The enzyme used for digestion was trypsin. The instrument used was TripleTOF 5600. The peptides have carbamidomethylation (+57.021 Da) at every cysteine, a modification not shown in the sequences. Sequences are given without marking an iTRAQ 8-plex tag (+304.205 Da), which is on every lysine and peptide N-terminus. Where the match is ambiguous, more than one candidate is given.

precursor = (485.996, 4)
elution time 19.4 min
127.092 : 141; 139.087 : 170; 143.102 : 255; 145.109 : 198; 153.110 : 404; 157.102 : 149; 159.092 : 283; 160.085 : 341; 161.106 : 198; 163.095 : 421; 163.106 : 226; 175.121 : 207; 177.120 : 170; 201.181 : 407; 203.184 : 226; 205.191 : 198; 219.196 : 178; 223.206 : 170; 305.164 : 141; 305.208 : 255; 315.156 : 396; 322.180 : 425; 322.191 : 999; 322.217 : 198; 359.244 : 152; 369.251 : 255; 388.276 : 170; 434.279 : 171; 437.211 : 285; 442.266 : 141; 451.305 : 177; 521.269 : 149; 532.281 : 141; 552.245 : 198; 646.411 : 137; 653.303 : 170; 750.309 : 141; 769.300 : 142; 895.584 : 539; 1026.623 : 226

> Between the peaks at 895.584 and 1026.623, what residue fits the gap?
Here the gap is 131.039, a match for methionine (M) with its residue mass of 131.040.

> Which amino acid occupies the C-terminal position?
Arginine [R].

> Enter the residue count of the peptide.
Number of residues: 11.

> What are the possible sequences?
KTGMM(+15.99)DTDDFR
Confidence in the match: probable
Next best: KTGM(+15.99)MDTDDFR (unlikely)
Same sequence; the site is what is uncertain.

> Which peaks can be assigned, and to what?
y1 (175.121) | y2-NH3 (305.164) | y2 (322.191) | y3 (437.211) | y4 (552.245) | y6-H2O (750.309) | b3 (895.584) | b4 (1026.623)

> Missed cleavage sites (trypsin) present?
Total missed: 1 (after K1).

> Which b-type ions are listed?
b3 and b4.